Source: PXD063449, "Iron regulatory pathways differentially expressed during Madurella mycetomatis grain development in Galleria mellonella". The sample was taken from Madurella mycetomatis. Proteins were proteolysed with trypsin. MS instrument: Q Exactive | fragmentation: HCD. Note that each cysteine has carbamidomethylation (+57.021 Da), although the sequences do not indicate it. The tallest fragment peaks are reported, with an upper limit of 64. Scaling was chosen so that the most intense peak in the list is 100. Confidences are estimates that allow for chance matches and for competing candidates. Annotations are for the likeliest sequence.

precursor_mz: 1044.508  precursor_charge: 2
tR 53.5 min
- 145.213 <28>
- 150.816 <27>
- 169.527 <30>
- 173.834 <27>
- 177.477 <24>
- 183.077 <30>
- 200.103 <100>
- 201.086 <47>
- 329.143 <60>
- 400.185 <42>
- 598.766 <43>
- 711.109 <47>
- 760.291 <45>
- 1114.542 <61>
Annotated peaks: b_2-NH3 = 183.077, b_2 = 200.103, internal EA = 201.086, b_3 = 329.143, b_4 = 400.185, b_11 = 1114.542
Sequence: AQEALKEDSAANAEAQLESL - 0.60 / something unlisted - 0.40
Measured neutral mass: 2087.001 Da